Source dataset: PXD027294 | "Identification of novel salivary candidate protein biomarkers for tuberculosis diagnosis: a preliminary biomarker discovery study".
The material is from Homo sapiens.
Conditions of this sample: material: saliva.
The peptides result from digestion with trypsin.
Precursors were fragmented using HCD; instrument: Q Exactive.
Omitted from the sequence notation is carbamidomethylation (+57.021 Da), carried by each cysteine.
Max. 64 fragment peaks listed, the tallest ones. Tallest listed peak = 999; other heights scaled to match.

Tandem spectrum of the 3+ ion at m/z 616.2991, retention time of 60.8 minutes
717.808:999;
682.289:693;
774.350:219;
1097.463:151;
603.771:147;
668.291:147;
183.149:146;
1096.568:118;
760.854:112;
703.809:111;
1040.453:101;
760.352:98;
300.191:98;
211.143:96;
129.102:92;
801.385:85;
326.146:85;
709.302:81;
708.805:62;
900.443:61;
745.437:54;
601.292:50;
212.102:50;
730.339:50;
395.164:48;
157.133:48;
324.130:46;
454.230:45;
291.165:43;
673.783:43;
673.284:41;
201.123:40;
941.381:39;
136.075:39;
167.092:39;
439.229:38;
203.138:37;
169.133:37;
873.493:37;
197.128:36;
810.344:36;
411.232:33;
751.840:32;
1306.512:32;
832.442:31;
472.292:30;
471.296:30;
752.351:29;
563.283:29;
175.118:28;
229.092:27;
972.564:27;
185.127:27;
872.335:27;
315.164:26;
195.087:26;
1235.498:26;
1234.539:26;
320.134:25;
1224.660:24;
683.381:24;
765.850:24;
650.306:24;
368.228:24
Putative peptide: KGETFSCMVGHEALPLA, 99%
Backbone bonds with an ion: 12 of 16
Observed mass: 1845.875 Da
Ions assigned:
203.138 → y2
300.191 → y3
315.164 → b3
563.283 → b5
650.306 → b6
810.344 → b7
941.381 → b8
1040.453 → b9
1097.463 → b10
1234.539 → b11
682.289 → b12^2
717.808 → b13^2
774.350 → b14^2
185.127 → y2-H2O
673.284 → b12-H2O^2
673.783 → b12-NH3^2
708.805 → b13-H2O^2
709.302 → b13-NH3^2
765.850 → b14-NH3^2
167.092 → int. GH-CO
183.149 → int. LP-CO
195.087 → int. GH
211.143 → int. LP
324.130 → int. GHE
395.164 → int. GHEA